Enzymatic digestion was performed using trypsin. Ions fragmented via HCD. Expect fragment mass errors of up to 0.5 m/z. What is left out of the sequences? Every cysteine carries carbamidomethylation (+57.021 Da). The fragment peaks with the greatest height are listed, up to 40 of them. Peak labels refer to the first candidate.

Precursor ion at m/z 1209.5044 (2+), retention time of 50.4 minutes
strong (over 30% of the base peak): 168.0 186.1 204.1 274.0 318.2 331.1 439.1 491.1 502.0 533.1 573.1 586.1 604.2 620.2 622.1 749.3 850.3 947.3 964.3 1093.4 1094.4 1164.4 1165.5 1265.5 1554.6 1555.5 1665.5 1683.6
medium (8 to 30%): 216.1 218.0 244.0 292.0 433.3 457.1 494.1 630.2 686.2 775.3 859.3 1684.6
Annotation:
218.0: y2 +AK
331.1: y3 +I
491.1: y4 +C
620.2: y5 +E
749.3: y6 +E
850.3: y7 +T
964.3: y8 +N
1093.4: y9 +E
1164.4: y10 +A
1265.5: y11 +T
1554.6: y13 +CE
1683.6: y14 +E
292.0: b3 +SGF
494.1: b5 +SD
622.1: b7 +GA
947.3: y8-NH3
274.0: b3-H2O
533.1: b6-H2O
604.2: b7-H2O
1094.4: y9 iso1
1165.5: y10 iso1
1555.5: y13 iso1
1684.6: y14 iso1
Proposed peptide: SGFSDGAIECETAENTEECIAK
Match confidence: firm, 99%
Also possible: nothing close
Mods: only the fixed ones
Elemental formula: C97H152N26O42S2
Theoretical neutral mass: 2416.9999 Da
Intensity explained: 69%
Bonds covered: 15 of 21
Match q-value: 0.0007
Termini: one end was not made by the enzyme